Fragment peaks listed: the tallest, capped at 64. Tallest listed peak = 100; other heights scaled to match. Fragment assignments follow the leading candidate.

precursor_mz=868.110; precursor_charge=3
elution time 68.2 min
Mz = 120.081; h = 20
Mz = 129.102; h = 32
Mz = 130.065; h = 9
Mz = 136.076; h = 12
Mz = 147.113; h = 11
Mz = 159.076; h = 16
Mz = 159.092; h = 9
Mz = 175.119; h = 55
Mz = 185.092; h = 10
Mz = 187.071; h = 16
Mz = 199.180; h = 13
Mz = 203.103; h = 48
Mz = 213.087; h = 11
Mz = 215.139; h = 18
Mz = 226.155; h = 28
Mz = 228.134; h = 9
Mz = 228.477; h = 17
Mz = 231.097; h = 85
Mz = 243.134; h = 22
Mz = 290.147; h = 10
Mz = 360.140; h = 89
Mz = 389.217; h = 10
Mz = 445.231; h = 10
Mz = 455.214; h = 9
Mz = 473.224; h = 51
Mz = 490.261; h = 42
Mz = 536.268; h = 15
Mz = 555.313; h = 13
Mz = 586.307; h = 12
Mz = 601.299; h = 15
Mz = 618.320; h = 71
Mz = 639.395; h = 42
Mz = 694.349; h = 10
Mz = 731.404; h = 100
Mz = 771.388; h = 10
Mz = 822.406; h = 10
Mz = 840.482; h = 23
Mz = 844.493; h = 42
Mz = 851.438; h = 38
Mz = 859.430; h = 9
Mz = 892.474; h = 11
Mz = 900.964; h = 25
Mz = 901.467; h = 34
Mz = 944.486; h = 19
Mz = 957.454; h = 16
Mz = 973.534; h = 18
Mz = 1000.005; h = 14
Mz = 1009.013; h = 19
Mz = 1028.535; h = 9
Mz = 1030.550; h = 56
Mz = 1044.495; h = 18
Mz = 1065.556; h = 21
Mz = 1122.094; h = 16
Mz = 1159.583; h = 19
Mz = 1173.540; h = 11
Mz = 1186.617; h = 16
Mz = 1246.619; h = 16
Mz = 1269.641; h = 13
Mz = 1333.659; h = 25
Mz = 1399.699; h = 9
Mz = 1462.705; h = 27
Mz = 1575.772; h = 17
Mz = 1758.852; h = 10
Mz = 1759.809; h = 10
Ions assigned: int EG-CO at 159.076 | y1+ at 175.119 | int SP at 185.092 | int EG at 187.071 | a2+ at 203.103 | b2-H2O+ at 213.087 | int EL-CO at 215.139 | int PK at 226.155 | b2+ at 231.097 | int EL at 243.134 | y2+ at 290.147 | b3+ at 360.140 | y3+ at 389.217 | a4+ at 445.231 | b4-H2O+ at 455.214 | b4+ at 473.224 | y4+ at 490.261 | int PKLES at 555.313 | b5+ at 586.307 | y5-NH3+ at 601.299 | y5+ at 618.320 | y6+ at 731.404 | y7+ at 844.493 | y16-NH3++ at 892.474 | y16++ at 900.964 | y16++ M+1 at 901.467 | y17++ at 944.486 | y8+ at 973.534 | y18-H2O++ at 1000.005 | y18++ at 1009.013 | y9+ at 1030.550 | y19++ at 1065.556 | y20++ at 1122.094 | y10+ at 1159.583 | y21++ at 1186.617 | y11+ at 1246.619 | b11+ at 1269.641 | y12+ at 1333.659 | y13+ at 1462.705 | y14+ at 1575.772 | b16+ at 1758.852
Peptide: TEELIESPKLESSEGEIIQTVDR
Estimated probability: 0.99
Also possible: none
PTMs: none; Formula: C110H184N28O44; Share of listed intensity explained: 76%; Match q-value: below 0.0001; Protein match: Protein SCAF11 (SCAF11, Q99590); Precursor neutral mass: 2601.308 Da

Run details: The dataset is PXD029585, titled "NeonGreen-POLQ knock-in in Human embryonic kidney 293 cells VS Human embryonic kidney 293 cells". Sample species: Homo sapiens. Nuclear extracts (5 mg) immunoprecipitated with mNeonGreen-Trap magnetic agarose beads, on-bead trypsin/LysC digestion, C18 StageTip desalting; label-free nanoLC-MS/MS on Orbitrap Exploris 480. Experimental condition: strain: HEK-293T; material: nuclear extract; extract: mNeonGreen-Trap immunoprecipitation. The proteins underwent trypsin digestion. Precursors were fragmented using HCD; instrument: Orbitrap Exploris 480.